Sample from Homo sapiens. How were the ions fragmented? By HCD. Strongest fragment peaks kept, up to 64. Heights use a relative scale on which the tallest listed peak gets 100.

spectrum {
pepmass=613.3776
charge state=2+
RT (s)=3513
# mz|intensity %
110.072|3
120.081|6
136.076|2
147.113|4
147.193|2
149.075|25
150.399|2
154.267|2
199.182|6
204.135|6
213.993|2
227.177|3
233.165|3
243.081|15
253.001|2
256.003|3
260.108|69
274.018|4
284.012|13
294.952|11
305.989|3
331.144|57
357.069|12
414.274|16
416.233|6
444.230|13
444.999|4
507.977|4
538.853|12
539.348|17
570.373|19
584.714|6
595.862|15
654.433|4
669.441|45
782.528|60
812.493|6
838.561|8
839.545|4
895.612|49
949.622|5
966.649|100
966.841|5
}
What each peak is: 147.113 y1; 204.135 y2; 414.274 y4; 570.373 y5; 669.441 y6; 782.528 y7; 895.612 y8; 966.649 y9; 260.108 b2; 331.144 b3; 444.230 b4; 949.622 y9-NH3; 539.348 y10-NH3 2+; 243.081 b2-NH3; 416.233 a4; 199.182 internal-LL-CO; 227.177 internal-LL
Sequence: MQALLVRPLGK (0.99)
Formula: C55H100N16O13S
Share of listed intensity explained: 75%
Protein: Telomeric repeat-binding factor 2 (TERF2, Q15554)
Organism: Homo sapiens
Measured neutral mass: 1224.741 Da